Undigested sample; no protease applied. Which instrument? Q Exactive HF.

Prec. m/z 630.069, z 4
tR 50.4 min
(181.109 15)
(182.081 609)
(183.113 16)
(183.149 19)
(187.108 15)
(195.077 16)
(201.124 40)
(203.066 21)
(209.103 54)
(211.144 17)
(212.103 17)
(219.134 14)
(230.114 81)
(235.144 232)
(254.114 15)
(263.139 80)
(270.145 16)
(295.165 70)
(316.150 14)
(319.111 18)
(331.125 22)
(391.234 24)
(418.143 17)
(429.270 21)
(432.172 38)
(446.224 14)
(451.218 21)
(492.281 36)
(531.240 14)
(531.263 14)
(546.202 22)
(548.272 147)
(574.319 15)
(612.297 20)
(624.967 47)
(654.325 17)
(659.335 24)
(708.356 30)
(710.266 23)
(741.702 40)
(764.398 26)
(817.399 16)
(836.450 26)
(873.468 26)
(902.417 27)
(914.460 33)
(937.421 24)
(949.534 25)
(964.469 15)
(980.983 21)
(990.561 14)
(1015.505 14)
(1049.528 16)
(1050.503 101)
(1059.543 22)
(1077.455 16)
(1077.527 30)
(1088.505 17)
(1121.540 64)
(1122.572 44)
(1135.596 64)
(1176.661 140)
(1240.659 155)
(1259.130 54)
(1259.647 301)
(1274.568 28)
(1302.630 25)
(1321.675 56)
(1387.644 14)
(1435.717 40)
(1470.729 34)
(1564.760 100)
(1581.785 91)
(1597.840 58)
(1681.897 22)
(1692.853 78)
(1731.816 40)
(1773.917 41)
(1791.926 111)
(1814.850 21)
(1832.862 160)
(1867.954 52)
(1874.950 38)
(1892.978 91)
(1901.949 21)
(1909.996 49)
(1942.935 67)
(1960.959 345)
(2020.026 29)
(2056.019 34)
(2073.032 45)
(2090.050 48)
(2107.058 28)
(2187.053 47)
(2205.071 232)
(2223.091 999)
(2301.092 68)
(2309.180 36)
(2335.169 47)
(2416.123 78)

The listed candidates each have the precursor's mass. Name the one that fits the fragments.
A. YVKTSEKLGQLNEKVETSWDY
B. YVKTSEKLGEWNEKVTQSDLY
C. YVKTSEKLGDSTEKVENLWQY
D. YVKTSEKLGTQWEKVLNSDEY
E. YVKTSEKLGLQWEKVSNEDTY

The peptide is YVKTSEKLGEWNEKVTQSDLY (B). Matched b and y ions stand at 7 for A, 17 for B, 7 for C, 7 for D and 7 for E.

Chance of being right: 99%
Assignments: 182.08 is y1; 295.17 is y2; 263.14 is b2; 391.23 is b3; 492.28 is b4; 708.36 is b6; 836.45 is b7; 949.53 is b8; 1135.60 is b10; 1321.68 is b11; 1435.72 is b12; 1564.76 is b13; 1692.85 is b14; 1791.93 is b15; 1892.98 is b16; 2223.09 is b19; 741.70 is b19^3+; 1773.92 is b15-H2O; 1874.95 is b16-H2O; 2090.05 is b18-H2O; 2205.07 is b19-H2O; 235.14 is a2; 1259.13 is precursor^2+; 183.11 is VT-H2O internal; 201.12 is VT internal; 203.07 is SD internal; 212.10 is TQ-H2O internal; 230.11 is TQ internal; 316.15 is SDL internal; 331.13 is QSD internal; 432.17 is TQSD internal; 446.22 is KTSE internal
Likely also present: HAISRYWYY (2+, m/z 629.80): 209.10 is b2; 914.46 is b7; 937.42 is y6; 1050.50 is y7; 1077.53 is b8; 1121.54 is y8